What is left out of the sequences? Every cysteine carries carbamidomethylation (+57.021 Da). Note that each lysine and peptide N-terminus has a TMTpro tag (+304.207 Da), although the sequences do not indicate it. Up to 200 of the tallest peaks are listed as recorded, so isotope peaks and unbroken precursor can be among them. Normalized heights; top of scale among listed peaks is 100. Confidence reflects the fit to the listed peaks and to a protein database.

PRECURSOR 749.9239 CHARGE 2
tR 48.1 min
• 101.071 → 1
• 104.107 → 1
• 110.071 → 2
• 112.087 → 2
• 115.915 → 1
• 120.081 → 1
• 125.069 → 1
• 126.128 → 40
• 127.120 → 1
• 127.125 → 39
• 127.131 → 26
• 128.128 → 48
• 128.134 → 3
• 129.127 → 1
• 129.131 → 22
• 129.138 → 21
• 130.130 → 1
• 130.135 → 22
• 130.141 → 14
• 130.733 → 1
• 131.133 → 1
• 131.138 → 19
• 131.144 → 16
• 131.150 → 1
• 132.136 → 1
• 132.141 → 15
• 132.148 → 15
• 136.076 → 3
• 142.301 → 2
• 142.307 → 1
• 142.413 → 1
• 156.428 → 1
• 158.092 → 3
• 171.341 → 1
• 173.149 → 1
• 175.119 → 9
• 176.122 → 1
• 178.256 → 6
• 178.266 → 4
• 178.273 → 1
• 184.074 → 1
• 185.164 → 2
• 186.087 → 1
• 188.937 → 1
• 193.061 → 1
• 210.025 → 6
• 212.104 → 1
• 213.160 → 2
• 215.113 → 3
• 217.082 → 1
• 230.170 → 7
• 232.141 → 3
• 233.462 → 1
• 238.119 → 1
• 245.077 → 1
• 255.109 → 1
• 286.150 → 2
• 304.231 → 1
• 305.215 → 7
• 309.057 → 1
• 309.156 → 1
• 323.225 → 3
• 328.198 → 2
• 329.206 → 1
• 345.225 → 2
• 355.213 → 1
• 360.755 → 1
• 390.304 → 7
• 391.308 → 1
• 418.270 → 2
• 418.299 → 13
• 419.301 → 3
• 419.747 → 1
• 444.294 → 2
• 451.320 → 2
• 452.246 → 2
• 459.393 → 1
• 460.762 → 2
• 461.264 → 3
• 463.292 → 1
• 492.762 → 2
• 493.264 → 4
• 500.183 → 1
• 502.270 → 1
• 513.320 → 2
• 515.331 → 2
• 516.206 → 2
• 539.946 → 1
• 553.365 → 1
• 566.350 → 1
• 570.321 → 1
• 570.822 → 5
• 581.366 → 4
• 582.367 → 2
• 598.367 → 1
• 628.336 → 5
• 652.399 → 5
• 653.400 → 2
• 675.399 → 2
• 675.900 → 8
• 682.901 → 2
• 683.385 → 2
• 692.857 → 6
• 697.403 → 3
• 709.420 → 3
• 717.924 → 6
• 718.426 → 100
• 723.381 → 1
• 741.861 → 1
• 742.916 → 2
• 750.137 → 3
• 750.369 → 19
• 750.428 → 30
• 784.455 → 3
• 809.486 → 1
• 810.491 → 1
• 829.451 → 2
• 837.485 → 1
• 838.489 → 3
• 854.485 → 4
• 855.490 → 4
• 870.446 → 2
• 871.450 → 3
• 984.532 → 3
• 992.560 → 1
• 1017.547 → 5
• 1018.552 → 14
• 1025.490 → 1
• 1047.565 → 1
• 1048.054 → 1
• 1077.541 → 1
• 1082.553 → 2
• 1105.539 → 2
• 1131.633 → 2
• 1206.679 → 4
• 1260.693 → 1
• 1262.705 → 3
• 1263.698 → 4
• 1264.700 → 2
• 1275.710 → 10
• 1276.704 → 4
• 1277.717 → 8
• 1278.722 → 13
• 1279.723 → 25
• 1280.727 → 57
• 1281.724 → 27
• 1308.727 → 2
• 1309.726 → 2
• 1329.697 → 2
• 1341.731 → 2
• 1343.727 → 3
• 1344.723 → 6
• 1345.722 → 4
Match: IYAGQM(+15.99)AVLGR
Assignment confidence: 0.90
Formula: C60[13C]7H112N16[15N]2O18S | Monoisotopic mass: 1497.8298 Da | Intensity explained: 45% | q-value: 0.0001 | Measured neutral mass: 1497.833 Da | Stretches of unproven order: none
Annotated peaks:
- tag reporter, 128.128
- tag reporter, 126.128
- tag reporter, 127.125
- tag reporter, 127.131
- tag reporter, 129.131
- tag reporter, 130.135
- tag reporter, 129.138
- tag reporter, 131.138
- tag reporter, 131.144
- tag reporter, 132.141
- tag reporter, 132.148
- tag reporter, 130.141
- b1, 418.299
- y1, 175.119
- intact tag, 305.215
- a1, 390.304
- precursor-CH4SO++, 717.924
- y10-CH4SO, 1017.547
- b3, 652.399
- b2, 581.366
- y9-CH4SO, 854.485
- y9-CH4SO M+1, 855.490
- tag reporter, 128.134
- imm Y, 136.076
- y1-NH3, 158.092
- b1 M+1, 419.301
- b4, 709.420
- y2-NH3, 215.113
- y2, 232.141
- y5, 515.331
- imm R-NH3, 112.087
- b3 M+1, 653.400
- b2 M+1, 582.367
- y3, 345.225
- y4, 444.294
- y3-NH3, 328.198
- b5, 837.485
- a5, 809.486
- y1 M+1, 176.122
- tag reporter, 130.130
- a5 M+1, 810.491
- tag reporter, 129.127
- a2, 553.365
- tag reporter, 131.133
- a1 M+1, 391.308
- y6-CH4SO, 598.367
- tag reporter, 127.120
- imm Q, 101.071
- tag reporter, 132.136
- tag reporter, 131.150

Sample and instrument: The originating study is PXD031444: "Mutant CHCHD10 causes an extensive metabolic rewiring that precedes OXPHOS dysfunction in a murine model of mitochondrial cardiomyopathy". Species sampled: Mus musculus. Conditions of this sample: material: heart. Proteolysis: trypsin. Recorded with HCD fragmentation (instrument: Orbitrap Fusion Lumos).